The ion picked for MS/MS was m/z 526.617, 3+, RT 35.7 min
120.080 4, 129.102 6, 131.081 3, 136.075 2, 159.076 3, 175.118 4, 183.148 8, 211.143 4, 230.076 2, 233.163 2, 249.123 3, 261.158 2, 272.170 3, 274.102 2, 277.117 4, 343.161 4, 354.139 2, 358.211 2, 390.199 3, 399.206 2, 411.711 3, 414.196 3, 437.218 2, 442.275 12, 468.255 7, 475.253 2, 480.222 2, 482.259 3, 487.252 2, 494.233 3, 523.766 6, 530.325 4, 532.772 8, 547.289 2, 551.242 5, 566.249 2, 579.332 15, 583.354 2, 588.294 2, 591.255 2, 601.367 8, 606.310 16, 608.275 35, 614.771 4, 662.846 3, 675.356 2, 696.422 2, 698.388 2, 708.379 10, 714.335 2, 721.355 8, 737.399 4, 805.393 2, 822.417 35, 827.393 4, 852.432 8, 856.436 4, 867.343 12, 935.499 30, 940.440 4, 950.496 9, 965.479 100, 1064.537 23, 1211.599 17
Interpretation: GVPLFEINEHGLPR [0.99]
Mods: none
Calculated mass: 1576.8362 Da
Backbone bonds with an ion: 10 of 13
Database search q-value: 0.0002
Peaks accounted for: 175.12 = y1, 272.17 = y2, 442.28 = y4, 579.33 = y5, 708.38 = y6, 822.42 = y7, 411.71 = y7++, 935.50 = y8, 468.26 = y8++, 1064.54 = y9, 532.77 = y9++, 1211.60 = y10, 606.31 = y10++, 662.85 = y11++, 805.39 = y7-NH3, 523.77 = y9-H2O++, 588.29 = b11-H2O++, 129.10 = a2, 183.15 = internal PL-CO, 211.14 = internal PL, 233.16 = internal LF-CO, 249.12 = internal FE-CO, 261.16 = internal LF, 277.12 = internal FE, 358.21 = internal PLF, 390.20 = internal LFE, 487.25 = internal PLFE, 494.23 = internal INEH, 120.08 = imm F

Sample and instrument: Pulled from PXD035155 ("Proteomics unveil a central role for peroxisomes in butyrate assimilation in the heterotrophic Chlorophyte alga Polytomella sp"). Organism of origin: Polytomella sp. SAG 198.80. Conditions of this sample: strain: SAG 198.80; material: cells; medium: HAP medium with acetate (1 gC/L); time: exponential growth phase. Protease for the digest: trypsin. Measured on Q Exactive HF.